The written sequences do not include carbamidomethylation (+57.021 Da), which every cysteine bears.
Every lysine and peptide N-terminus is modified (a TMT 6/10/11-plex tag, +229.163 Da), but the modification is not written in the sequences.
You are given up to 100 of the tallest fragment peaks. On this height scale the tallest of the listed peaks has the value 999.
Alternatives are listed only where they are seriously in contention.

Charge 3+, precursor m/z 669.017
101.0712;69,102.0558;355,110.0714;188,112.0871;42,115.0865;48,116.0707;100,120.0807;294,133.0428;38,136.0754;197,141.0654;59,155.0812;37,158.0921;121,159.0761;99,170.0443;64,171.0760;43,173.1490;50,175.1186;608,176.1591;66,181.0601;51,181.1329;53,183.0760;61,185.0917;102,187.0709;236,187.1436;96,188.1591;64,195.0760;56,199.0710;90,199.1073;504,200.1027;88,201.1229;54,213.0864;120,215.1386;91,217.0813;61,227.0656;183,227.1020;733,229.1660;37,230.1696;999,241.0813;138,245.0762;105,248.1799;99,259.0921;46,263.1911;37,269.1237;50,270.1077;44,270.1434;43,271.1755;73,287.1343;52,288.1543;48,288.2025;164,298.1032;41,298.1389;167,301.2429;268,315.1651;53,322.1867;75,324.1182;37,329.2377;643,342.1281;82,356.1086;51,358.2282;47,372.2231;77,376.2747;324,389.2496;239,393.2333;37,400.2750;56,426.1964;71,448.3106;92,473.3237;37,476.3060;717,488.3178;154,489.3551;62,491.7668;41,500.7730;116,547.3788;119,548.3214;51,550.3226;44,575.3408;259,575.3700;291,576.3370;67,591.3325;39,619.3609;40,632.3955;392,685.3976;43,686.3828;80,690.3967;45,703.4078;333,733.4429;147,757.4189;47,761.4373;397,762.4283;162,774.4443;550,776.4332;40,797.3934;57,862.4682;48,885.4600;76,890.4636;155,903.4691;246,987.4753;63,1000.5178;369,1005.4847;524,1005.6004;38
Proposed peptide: VFVGEEDPEAQSVTLR
Certainty: near certain, 99%
Next best: none close
Chemical formula: C85[13C]4H142N21[15N]O30 | Calculated mass: 2004.0367 Da | Bonds covered: 12 of 15 | Precursor neutral mass: 2004.029 Da
Annotation: 101.0712 Q immonium, 102.0558 E immonium, 112.0871 R-NH3 immonium, 120.0807 F immonium, 158.0921 y1-NH3, 159.0761 internal GE-CO, 175.1186 y1, 185.0917 internal DP-CO, 187.0709 internal GE, 187.1436 internal TL-CO, 199.1073 internal PE-CO, 200.1027 internal AQ, 201.1229 internal VT, 213.0864 internal DP, 215.1386 internal TL, 217.0813 internal ED-CO, 227.0656 internal ED-H2O, 227.1020 internal PE, 230.1696 tag ion, 241.0813 internal EE-H2O, 245.0762 internal ED, 259.0921 internal EE, 269.1237 internal AQS-H2O, 270.1434 internal SVT-H2O, 271.1755 y2-NH3, 287.1343 internal AQS, 288.1543 internal SVT, 288.2025 y2, 298.1389 internal PEA, 301.2429 a1, 315.1651 internal QSV, 324.1182 internal EDP-H2O, 329.2377 b1, 342.1281 internal EDP, 372.2231 y3-NH3, 389.2496 y3, 426.1964 internal PEAQ, 448.3106 a2, 476.3060 b2, 488.3178 y4, 491.7668 y9-H2O 2+, 500.7730 y9 2+, 547.3788 a3, 575.3700 b3, 632.3955 b4, 685.3976 y6-H2O, 686.3828 y6-NH3, 703.4078 y6, 733.4429 a5, 757.4189 y7-NH3, 761.4373 b5, 774.4443 y7

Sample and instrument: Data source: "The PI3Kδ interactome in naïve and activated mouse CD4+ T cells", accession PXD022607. The biological material was derived from Mus musculus. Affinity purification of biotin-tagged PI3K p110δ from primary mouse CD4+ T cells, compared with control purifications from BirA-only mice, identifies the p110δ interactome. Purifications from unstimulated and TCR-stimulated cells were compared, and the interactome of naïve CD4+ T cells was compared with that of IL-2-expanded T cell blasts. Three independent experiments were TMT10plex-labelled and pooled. Recorded for this sample: material: CD4+ T cell blasts; extract: streptavidin affinity purification; mixed: p110δ-AviTag vs control pull-down, unstimulated vs TCR-stimulated. For digestion, trypsin was used. Mass spectrometer Q Exactive Plus, fragmentation HCD.